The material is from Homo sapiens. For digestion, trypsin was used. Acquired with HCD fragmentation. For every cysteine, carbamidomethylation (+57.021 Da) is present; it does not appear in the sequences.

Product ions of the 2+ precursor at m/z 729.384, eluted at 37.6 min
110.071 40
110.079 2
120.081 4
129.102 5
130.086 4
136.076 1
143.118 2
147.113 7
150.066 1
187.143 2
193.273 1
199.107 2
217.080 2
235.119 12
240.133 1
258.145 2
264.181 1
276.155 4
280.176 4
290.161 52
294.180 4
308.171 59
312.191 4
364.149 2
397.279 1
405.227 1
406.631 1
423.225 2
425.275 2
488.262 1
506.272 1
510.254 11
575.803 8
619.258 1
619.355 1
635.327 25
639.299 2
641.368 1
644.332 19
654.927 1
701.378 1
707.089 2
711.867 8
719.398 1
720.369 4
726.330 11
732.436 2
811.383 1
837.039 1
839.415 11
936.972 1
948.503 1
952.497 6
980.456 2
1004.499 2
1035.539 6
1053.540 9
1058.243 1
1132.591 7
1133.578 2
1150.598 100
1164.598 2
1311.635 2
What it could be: {"GIHPTIISESFQ[+0.9840]K": "99%"}
Theoretical neutral mass: 1456.7562 Da
Share of listed intensity explained: 91%
Backbone bonds with an ion: 11 of 12
Source protein: T-complex protein 1 subunit delta (CCT4, P50991)
Residues the ladder does not order: G1-I2
Labelled peaks:
H immonium 110.071
F immonium 120.081
y1-18 129.102
y1-17 130.086
a2 143.118
y1 147.113
internal-PT 199.107
internal-SE 217.080
internal-HP 235.119
y2-18 258.145
y2 276.155
a3 280.176
b3-18 290.161
internal-PTI-18 294.180
b3 308.171
internal-PTI 312.191
internal-ESF 364.149
b4 405.227
y3 423.225
internal-PTII 425.275
b5-18 488.262
b5 506.272
y4 510.254
y10^2+ 575.803
b6 619.355
y11-18^2+ 635.327
y5 639.299
y11^2+ 644.332
y6 726.330
b7 732.436
y7 839.415
b9 948.503
y8 952.497
b10 1035.539
y9 1053.540
y10-18 1132.591
y10-17 1133.578
y10 1150.598
b11-18 1164.598